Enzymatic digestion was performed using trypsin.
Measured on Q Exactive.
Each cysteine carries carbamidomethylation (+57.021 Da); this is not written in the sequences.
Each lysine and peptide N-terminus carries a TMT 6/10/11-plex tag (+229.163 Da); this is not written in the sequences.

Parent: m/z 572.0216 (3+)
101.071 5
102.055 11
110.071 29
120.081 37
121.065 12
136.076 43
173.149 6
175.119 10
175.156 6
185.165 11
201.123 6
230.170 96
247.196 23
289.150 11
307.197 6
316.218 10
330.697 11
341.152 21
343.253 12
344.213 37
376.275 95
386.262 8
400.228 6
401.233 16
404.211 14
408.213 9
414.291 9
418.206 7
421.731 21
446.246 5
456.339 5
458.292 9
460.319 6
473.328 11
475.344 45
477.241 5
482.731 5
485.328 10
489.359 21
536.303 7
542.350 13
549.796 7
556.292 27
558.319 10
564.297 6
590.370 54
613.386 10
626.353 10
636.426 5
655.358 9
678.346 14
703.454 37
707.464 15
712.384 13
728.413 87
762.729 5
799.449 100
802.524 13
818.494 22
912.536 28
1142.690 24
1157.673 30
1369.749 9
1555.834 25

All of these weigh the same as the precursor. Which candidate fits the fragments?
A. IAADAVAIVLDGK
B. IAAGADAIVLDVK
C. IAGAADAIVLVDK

IAAGADAIVLDVK (B). Tally of matched b and y ions: 4 for A, 13 for B and 11 for C.

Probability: 99%
Assignments: 799.449 -> b7; 230.170 -> intact tag; 376.275 -> y1; 728.413 -> b6; 590.370 -> y3; 475.344 -> y2; 703.454 -> y4; 912.536 -> b8; 802.524 -> y5; 542.350 -> b4; 343.253 -> b1; 485.328 -> b3; 613.386 -> b5; 414.291 -> b2